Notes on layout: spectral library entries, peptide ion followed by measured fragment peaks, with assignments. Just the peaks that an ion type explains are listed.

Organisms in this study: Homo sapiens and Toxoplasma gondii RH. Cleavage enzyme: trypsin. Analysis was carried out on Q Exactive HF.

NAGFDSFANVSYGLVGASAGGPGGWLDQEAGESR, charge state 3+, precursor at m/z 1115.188
120.081=11 immonium F
175.120=11 y(1)
186.088=11 b(2)
243.109=12 b(3)
262.151=31 y(2)
448.216=50 y(4)
511.264=25 internal PGGWL
519.253=124 y(5)
626.293=45 internal PGGWLD
648.291=67 y(6)
701.328=262 y(13)++
729.824=43 y(14)++
776.355=303 y(7)
793.320=55 b(8)-NH3
891.384=405 y(8)
1004.461=556 y(9)
1006.442=97 b(10)-NH3
1023.450=154 b(10)
1190.552=250 y(10)
1247.574=173 y(11)
1330.568=164 b(13)
1401.640=969 y(13)
1515.690=999 y(15)
1586.697=267 y(16)
1673.769=311 y(17)
Reliability: near certain, 99%